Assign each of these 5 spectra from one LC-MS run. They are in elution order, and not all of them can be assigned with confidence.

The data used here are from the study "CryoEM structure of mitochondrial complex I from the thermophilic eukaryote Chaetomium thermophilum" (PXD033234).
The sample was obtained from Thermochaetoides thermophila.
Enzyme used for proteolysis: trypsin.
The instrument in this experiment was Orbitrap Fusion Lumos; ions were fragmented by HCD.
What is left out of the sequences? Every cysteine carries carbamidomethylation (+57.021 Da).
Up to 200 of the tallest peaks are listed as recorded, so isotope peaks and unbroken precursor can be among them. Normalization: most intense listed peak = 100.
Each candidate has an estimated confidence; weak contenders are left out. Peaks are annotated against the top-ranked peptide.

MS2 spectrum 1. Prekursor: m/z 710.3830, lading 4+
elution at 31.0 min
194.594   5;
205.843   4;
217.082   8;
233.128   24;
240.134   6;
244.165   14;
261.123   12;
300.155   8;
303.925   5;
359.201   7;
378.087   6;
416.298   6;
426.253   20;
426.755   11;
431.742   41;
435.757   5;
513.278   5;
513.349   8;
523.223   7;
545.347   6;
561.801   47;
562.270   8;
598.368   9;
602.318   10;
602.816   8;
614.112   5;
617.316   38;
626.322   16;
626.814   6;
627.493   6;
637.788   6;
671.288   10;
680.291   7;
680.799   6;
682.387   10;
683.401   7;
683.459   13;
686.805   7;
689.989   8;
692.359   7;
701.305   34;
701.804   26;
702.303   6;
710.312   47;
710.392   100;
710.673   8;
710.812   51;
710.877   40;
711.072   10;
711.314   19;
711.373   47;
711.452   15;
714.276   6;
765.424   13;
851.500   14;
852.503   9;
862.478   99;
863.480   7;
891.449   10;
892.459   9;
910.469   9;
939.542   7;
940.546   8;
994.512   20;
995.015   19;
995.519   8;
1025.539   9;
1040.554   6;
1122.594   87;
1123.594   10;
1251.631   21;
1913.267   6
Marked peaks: y2 (244.165), y9^2+ (426.253), y9^2+ iso1 (426.755), b6 (602.318), y7 (683.401), y9 (851.500), y9 iso1 (852.503), b18^2+ (910.469), b20^2+ (994.512), b20^2+ iso1 (995.015), b20^2+ iso2 (995.519)
Best hit: LSQSVSASEIAHRPAPSTPAPAAATPVPK 60%

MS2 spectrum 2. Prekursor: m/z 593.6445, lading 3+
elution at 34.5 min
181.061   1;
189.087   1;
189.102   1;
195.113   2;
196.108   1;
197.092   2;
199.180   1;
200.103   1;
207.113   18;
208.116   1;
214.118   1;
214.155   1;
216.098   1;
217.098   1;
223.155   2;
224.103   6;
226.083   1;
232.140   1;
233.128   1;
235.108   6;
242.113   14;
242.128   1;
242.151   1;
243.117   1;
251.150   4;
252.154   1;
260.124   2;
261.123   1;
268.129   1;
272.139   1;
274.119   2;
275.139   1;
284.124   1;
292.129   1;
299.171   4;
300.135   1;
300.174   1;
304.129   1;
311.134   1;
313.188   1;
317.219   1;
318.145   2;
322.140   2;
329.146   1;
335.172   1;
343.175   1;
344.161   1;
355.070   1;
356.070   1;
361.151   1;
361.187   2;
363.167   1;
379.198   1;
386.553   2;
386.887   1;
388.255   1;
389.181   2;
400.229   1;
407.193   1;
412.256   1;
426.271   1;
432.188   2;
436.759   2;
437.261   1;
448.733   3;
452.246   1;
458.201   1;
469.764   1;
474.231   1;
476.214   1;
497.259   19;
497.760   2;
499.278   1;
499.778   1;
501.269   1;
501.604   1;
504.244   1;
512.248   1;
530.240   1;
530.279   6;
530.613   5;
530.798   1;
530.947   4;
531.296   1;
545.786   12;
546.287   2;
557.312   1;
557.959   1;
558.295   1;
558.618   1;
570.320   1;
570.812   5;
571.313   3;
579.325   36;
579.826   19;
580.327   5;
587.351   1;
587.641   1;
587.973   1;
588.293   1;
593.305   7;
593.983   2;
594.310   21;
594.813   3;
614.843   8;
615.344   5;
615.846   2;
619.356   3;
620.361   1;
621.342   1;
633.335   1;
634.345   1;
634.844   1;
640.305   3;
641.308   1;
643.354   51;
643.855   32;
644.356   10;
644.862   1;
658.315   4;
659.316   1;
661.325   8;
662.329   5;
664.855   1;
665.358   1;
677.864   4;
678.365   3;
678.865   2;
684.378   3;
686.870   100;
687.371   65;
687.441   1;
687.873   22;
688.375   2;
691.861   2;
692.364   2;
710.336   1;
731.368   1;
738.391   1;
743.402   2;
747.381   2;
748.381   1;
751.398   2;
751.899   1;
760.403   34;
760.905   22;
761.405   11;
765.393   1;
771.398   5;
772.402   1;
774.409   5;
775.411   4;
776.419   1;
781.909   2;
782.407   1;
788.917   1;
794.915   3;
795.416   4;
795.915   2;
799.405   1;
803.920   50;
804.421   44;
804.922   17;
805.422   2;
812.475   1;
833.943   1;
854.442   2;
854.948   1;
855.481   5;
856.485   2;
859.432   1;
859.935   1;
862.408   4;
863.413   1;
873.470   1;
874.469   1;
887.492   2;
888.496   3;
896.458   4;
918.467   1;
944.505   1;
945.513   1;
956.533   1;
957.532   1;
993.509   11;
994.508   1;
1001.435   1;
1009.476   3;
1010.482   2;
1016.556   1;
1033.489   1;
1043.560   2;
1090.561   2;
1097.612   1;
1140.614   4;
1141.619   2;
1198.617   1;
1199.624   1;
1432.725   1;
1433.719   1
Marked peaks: internal TS (189.087), internal SF-CO (207.113), internal SF-CO iso1 (208.116), internal SGA (216.098), internal SF-H2O (217.098), internal SF (235.108), b3-H2O (242.113), b3-H2O iso1 (243.117), b3 (260.124), internal FSG-H2O (274.119), internal FSG (292.129), internal SFS-H2O (304.129), internal SFS (322.140), internal FSGA (363.167), a4 (379.198), b4-H2O (389.181), b4 (407.193), y7^2+ (436.759), y7^2+ iso1 (437.261), b5-H2O (476.214), y9^2+ (530.798), y9^2+ iso1 (531.296), y10-H2O^2+ (570.320), y10-NH3^2+ (570.812), y10-NH3^2+ iso1 (571.313), y10^2+ (579.325), y10^2+ iso1 (579.826), y10^2+ iso2 (580.327), precursor-H2O^3+ (587.641), precursor-NH3^3+ (587.973), y11^2+ (614.843), y11^2+ iso1 (615.344), y11^2+ iso2 (615.846), y5 (619.356), y5 iso1 (620.361), y12-H2O^2+ (634.345), y12-H2O^2+ iso1 (634.844), y12^2+ (643.354), y12^2+ iso1 (643.855), y12^2+ iso2 (644.356), y12^2+ iso3 (644.862), y13-H2O^2+ (677.864), y13-H2O^2+ iso1 (678.365), y13-H2O^2+ iso2 (678.865), y13^2+ (686.870), y13^2+ iso1 (687.371), y13^2+ iso2 (687.873), y13^2+ iso3 (688.375), y14-H2O^2+ (751.398), y14-H2O^2+ iso1 (751.899), y14^2+ (760.403), y14^2+ iso1 (760.905), y14^2+ iso2 (761.405), y15-H2O^2+ (794.915), y15-H2O^2+ iso1 (795.416), y15-H2O^2+ iso2 (795.915), y15^2+ (803.920), y15^2+ iso1 (804.421), y15^2+ iso2 (804.922), y15^2+ iso3 (805.422), y16^2+ (854.442), y16^2+ iso1 (854.948), y7-NH3 (855.481), y7-NH3 iso1 (856.485), y8-NH3 (956.533), y8-NH3 iso1 (957.532), y9-NH3 (1043.560), y10-NH3 (1140.614), y10-NH3 iso1 (1141.619)
Best hit: ATSFSGAPSTPRPSIFR 99%
From protein: Nucleoporin NUP152 (NUP152, G0SDP9)
Residues the ladder does not order: S9-T10, P11-R12, P13-R17

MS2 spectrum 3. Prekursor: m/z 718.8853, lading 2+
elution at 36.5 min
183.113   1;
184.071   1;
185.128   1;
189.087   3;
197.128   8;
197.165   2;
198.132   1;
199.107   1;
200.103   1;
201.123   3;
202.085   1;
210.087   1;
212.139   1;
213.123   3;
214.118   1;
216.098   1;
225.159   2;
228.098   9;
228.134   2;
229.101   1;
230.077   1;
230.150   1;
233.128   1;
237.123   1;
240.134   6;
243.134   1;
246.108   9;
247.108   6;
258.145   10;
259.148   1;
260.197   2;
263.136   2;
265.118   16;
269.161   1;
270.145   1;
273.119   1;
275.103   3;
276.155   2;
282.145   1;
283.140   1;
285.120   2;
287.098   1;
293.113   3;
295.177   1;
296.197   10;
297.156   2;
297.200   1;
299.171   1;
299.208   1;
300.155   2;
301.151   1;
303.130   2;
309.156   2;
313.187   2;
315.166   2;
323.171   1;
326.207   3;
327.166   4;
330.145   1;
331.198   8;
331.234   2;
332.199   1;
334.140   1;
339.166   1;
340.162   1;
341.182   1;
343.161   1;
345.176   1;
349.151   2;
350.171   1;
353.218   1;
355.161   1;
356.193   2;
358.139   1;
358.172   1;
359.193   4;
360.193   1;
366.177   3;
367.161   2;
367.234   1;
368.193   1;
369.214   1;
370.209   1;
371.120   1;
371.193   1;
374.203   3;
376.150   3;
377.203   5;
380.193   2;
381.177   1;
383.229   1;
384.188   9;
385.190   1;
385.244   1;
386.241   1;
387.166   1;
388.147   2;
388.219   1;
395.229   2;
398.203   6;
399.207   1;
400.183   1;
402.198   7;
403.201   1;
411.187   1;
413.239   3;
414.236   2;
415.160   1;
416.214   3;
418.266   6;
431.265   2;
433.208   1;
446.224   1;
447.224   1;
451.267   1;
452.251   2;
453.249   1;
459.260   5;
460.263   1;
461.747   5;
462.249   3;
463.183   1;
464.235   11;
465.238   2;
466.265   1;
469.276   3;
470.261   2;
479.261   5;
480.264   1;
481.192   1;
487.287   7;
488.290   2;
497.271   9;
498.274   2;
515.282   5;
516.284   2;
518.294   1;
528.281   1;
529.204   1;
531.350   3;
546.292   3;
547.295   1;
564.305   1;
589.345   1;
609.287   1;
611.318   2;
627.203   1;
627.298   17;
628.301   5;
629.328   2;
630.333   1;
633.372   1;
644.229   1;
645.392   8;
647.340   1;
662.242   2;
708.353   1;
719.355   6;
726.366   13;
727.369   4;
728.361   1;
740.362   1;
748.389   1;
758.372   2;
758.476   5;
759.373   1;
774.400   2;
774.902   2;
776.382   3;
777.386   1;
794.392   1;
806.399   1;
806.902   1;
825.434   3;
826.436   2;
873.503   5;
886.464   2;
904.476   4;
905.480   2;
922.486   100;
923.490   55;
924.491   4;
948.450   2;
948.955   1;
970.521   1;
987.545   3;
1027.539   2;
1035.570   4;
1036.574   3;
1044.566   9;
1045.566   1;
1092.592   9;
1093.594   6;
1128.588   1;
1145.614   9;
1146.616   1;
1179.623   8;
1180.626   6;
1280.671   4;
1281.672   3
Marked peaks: internal VT-H2O (183.113), internal TS (189.087), internal PV (197.128), internal PV iso1 (198.132), internal VT (201.123), internal TSG-H2O (228.098), internal TSG-H2O iso1 (229.101), a3 (230.150), b3-H2O (240.134), internal TSG (246.108), b3 (258.145), b3 iso1 (259.148), y2 (276.155), internal PVV (296.197), internal PVV iso1 (297.200), b4-H2O (327.166), b4 (345.176), internal VYS (350.171), y3-H2O (359.193), y3-H2O iso1 (360.193), internal GIPV (367.234), a5 (374.203), y3 (377.203), b5-H2O (384.188), b5-H2O iso1 (385.190), b5 (402.198), b5 iso1 (403.201), y4-H2O (446.224), internal PVVY (459.260), internal PVVY iso1 (460.263), y8^2+ (461.747), y8^2+ iso1 (462.249), y4 (464.235), y4 iso1 (465.238), internal YSTE (481.192), a6 (487.287), a6 iso1 (488.290), b6-H2O (497.271), b6-H2O iso1 (498.274), b6 (515.282), b6 iso1 (516.284), y9^2+ (518.294), internal PVVYS (546.292), internal PVVYS iso1 (547.295), y5-H2O (609.287), y5 (627.298), y5 iso1 (628.301), internal PVVYST (647.340), y6-H2O (708.353), y6 (726.366), y6 iso1 (727.369), y7 (825.434), y7 iso1 (826.436), y8-H2O (904.476), y8-H2O iso1 (905.480), y8 (922.486), y8 iso1 (923.490), y8 iso2 (924.491), y9 (1035.570), y9 iso1 (1036.574), y10 (1092.592), y10 iso1 (1093.594), y11 (1179.623), y11 iso1 (1180.626), y12 (1280.671), y12 iso1 (1281.672)
Best hit: GVTSGIPVVYSTEK 99%
From protein: THIF-type NAD/FAD binding fold domain-containing protein (CTHT_0014830, G0S1U3)
Residues the ladder does not order: G1-V2, E13-K14

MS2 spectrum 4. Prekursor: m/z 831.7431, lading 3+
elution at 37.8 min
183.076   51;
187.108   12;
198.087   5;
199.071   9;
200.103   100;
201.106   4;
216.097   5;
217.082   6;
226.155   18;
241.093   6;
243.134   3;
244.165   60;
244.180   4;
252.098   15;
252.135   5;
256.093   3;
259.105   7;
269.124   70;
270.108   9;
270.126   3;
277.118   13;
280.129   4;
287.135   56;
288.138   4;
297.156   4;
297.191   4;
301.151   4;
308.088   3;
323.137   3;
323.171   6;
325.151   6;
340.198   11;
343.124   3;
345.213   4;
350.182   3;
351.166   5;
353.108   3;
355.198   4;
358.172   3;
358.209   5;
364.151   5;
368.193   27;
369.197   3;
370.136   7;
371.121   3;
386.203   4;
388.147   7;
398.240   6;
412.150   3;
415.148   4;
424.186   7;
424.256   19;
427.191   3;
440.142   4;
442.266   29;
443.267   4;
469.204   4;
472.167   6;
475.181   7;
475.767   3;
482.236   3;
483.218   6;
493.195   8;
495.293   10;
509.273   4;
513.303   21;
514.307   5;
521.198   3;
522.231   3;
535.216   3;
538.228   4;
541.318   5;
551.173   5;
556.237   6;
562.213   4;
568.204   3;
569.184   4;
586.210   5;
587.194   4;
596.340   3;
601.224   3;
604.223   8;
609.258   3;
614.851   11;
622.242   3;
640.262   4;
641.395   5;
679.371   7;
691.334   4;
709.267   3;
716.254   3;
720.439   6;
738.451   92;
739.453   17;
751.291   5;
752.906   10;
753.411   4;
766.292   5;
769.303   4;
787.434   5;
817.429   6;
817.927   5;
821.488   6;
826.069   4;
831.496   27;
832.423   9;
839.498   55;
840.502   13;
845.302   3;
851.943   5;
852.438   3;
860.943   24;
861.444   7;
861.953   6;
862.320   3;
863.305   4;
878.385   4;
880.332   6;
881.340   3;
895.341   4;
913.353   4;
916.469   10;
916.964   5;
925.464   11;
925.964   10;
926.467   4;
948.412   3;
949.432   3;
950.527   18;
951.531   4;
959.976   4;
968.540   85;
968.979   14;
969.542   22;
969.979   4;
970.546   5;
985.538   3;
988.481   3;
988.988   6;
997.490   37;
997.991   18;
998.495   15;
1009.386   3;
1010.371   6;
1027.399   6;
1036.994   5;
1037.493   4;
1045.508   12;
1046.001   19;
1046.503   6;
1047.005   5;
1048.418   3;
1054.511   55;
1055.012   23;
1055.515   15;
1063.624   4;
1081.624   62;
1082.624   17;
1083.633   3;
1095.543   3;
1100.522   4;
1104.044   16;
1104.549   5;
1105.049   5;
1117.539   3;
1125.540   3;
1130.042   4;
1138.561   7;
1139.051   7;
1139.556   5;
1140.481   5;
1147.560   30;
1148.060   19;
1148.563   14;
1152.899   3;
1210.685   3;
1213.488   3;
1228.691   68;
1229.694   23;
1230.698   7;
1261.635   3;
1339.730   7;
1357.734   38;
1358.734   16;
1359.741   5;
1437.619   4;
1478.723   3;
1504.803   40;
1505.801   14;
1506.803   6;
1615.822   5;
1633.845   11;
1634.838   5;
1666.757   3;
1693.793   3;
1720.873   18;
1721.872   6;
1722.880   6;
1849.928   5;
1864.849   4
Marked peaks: b2-NH3 (183.076), internal SV (187.108), internal QS-H2O (198.087), internal SE-H2O (199.071), b2 (200.103), b2 iso1 (201.106), internal QS (216.097), internal SE (217.082), y2-H2O (226.155), internal NGS-H2O (241.093), internal IE (243.134), y2 (244.165), internal NGS (259.105), b3-H2O (269.124), b3-NH3 (270.108), b3-H2O iso1 (270.126), internal EF (277.118), b3 (287.135), b3 iso1 (288.138), internal PKA (297.191), internal SVN (301.151), y3 (345.213), internal SVNG (358.172), a4 (358.209), internal SEF (364.151), b4-H2O (368.193), b4-H2O iso1 (369.197), b4 (386.203), internal NGSE (388.147), internal TPKA (398.240), internal FEF (424.186), y4-H2O (424.256), y4 (442.266), y4 iso1 (443.267), y9-H2O^2+ (475.767), b5-H2O (482.236), b5-NH3 (483.218), internal ESEF (493.195), y5-H2O (495.293), y5 (513.303), y5 iso1 (514.307), y10^2+ (541.318), y11^2+ (614.851), y6 (641.395), y12^2+ (679.371), y7-H2O (720.439), y7 (738.451), y7 iso1 (739.453), y13^2+ (752.906), y13^2+ iso1 (753.411), y14^2+ (817.429), y14^2+ iso1 (817.927), y8-H2O (821.488), precursor-NH3^3+ (826.069), y8 (839.498), y8 iso1 (840.502), y15-H2O^2+ (851.943), y15-H2O^2+ iso1 (852.438), y15^2+ (860.943), y15^2+ iso1 (861.444), y15^2+ iso2 (861.953), y16^2+ (925.464), y16^2+ iso1 (925.964), y16^2+ iso2 (926.467), y9-H2O (950.527), y9-H2O iso1 (951.531), y17-H2O^2+ (959.976), y9 (968.540), y17^2+ (968.979), y9 iso1 (969.542), y9 iso2 (970.546), y18-H2O^2+ (988.481), y18-H2O^2+ iso1 (988.988), y18^2+ (997.490), y18^2+ iso1 (997.991), y18^2+ iso2 (998.495), y19-H2O^2+ (1045.508), y19-NH3^2+ (1046.001), y19-NH3^2+ iso1 (1046.503), y19-NH3^2+ iso2 (1047.005), y19^2+ (1054.511), y19^2+ iso1 (1055.012), y19^2+ iso2 (1055.515), y10 (1081.624), y10 iso1 (1082.624), y10 iso2 (1083.633), y20^2+ (1104.044), y20^2+ iso1 (1104.549), y20^2+ iso2 (1105.049), b21^2+ (1125.540), y21-H2O^2+ (1138.561), y21^2+ (1147.560), y21^2+ iso1 (1148.060), y21^2+ iso2 (1148.563), y11-H2O (1210.685), y11 (1228.691), y11 iso1 (1229.694), y11 iso2 (1230.698), y12-H2O (1339.730), y12 (1357.734), y12 iso1 (1358.734), y12 iso2 (1359.741), y13 (1504.803), y13 iso1 (1505.801), y13 iso2 (1506.803), y14-H2O (1615.822), y14 (1633.845), y14 iso1 (1634.838), y15 (1720.873), y15 iso1 (1721.872), y15 iso2 (1722.880), y16 (1849.928)
Best hit: AQSVNGSESEFEFIETPKAPTPK 99%
From protein: sphingolipid C(9)-methyltransferase (CTHT_0071450, G0SFN1)
Residues the ladder does not order: A1-Q2, P22-K23

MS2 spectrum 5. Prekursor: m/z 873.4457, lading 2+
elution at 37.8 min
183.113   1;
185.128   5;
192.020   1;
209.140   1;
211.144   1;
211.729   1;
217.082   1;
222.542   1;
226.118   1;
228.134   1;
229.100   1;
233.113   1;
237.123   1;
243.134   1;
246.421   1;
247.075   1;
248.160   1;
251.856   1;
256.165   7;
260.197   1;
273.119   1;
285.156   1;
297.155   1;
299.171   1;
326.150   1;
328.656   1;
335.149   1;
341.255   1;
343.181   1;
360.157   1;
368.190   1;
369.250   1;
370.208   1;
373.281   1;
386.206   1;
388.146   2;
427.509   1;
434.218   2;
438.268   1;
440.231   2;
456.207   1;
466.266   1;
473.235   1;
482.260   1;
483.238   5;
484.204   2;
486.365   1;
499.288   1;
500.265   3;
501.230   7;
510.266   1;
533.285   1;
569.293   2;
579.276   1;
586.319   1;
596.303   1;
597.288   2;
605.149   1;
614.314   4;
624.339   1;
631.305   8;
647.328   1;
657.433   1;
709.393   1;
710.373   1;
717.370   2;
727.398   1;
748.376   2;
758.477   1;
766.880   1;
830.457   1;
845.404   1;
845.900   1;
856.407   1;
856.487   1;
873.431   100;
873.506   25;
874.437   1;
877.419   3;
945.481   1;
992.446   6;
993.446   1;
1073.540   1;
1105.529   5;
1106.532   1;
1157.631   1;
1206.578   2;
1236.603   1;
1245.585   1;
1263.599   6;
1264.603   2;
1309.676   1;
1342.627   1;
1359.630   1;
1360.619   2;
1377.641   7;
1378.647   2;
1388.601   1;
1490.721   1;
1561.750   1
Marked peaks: b2 (185.128), internal LN (228.134), b3 (256.165), internal NGT (273.119), internal LNG (285.156), internal ALN (299.171), y2 (335.149), a4 (341.255), b4 (369.250), internal AALN (370.208), internal LNGT (386.206), y3 (434.218), b5-NH3 (466.266), y4 (533.285), b7-NH3 (624.339), y5 (647.328), y6 (748.376), y7 (877.419), y8 (992.446), y8 iso1 (993.446), y9 (1105.529), y9 iso1 (1106.532), y10 (1206.578), y11-H2O (1245.585), y11 (1263.599), y11 iso1 (1264.603), y12-H2O (1359.630), y12-NH3 (1360.619), y12 (1377.641), y12 iso1 (1378.647), y13 (1490.721), y14 (1561.750)
Best hit: IAALNGTLDETNVVCR 99%
From protein: Mitochondrial inner membrane protease ATP23 (CTHT_0022430, G0S437)
Residues the ladder does not order: I1-A2, C15-R16